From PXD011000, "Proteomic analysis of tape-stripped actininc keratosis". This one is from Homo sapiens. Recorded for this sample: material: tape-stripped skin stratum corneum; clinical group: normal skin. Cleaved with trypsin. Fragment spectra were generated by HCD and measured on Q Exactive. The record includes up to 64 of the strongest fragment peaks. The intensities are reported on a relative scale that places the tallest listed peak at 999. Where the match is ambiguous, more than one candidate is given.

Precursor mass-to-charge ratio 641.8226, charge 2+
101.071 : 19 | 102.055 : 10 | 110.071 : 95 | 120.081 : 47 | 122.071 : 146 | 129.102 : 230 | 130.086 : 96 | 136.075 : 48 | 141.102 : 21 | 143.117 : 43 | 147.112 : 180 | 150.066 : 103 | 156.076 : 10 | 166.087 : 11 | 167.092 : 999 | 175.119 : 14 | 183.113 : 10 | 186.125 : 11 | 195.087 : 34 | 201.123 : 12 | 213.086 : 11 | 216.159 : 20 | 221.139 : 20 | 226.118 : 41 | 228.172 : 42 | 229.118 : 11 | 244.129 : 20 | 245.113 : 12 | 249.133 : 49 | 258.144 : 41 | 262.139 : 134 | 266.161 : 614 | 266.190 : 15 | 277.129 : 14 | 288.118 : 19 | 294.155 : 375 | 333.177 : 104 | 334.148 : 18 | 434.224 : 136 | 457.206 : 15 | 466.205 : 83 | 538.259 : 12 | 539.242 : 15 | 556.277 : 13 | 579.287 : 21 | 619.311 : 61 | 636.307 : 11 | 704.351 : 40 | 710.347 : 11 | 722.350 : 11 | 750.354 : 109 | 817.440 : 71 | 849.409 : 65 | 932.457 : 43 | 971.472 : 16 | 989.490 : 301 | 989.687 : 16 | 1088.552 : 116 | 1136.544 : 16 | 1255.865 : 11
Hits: {"H(cam)VGDLGNVTADK": "tentative, 60%", "(cam)-HVGDLGNVTADK": "speculative, 30%"}
The site of the modification is ambiguous.
Protein match: Superoxide dismutase [Cu-Zn] (SOD1, P00441)
Position in protein: 81-92
Neutral mass: 1281.631 Da
Peak identities (best match):
147.112	y_1
262.139	y_2
333.177	y_3
434.224	y_4
704.351	y_7
817.440	y_8
932.457	y_9
989.490	y_10
1088.552	y_11
294.155	b_2
466.205	b_4
579.287	b_5
636.307	b_6
750.354	b_7
849.409	b_8
1136.544	b_11
129.102	y_1-H2O
130.086	y_1-NH3
244.129	y_2-H2O
245.113	y_2-NH3
971.472	y_10-H2O
167.092	a_1
266.161	a_2
183.113	internal-VT-H2O
201.123	internal-VT
229.118	internal-DL
288.118	internal-TAD
110.071	imm(H)